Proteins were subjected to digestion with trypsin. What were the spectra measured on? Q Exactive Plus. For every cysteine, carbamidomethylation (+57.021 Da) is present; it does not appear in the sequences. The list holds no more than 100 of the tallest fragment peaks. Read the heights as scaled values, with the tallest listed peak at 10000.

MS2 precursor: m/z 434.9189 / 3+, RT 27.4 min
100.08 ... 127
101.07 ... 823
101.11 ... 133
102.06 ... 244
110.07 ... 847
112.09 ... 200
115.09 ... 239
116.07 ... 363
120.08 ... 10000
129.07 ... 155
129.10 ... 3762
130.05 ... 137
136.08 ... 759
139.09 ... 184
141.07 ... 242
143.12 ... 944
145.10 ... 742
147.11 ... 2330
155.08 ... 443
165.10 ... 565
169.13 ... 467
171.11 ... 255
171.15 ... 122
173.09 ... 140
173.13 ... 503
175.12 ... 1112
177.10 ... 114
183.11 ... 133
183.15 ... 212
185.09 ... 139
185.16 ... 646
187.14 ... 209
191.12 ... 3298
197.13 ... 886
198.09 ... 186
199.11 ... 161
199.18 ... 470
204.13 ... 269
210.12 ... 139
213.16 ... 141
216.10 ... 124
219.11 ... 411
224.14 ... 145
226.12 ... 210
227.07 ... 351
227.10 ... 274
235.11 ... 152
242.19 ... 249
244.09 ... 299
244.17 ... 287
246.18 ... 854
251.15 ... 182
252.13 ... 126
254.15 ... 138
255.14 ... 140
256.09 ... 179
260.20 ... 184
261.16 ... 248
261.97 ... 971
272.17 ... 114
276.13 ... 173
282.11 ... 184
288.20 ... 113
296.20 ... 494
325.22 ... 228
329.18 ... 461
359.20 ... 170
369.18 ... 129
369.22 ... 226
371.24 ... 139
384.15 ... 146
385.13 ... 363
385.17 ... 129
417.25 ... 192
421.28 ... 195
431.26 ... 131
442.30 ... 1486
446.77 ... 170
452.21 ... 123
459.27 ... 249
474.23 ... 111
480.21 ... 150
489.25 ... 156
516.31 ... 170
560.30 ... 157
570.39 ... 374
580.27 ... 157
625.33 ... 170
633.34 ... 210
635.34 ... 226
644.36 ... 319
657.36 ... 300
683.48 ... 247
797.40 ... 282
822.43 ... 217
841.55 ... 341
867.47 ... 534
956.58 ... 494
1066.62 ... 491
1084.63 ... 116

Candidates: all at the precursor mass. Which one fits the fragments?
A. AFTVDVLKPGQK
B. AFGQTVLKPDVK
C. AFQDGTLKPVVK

The peptide is AFQDGTLKPVVK (C). b and y ions with a match: 4 for A, 5 for B and 11 for C.

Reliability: firm, 99%
Matched peaks: 101.07 Imm-Q, 101.11 Imm-K, 120.08 Imm-F, 129.10 y(1)-H2O, 147.11 y(1), 169.13 internal-PV-CO, 173.13 y(3)++, 191.12 a(2), 197.13 internal-PV, 216.10 internal-QD-CO, 219.11 b(2), 242.19 internal-LK, 244.09 internal-QD, 246.18 y(2), 276.13 internal-FQ, 296.20 internal-PVV, 325.22 internal-KPV, 421.28 y(8)++, 442.30 y(4), 570.39 y(5), 683.48 y(6), 841.55 y(8), 956.58 y(9), 1066.62 y(10)-H2O, 1084.63 y(10)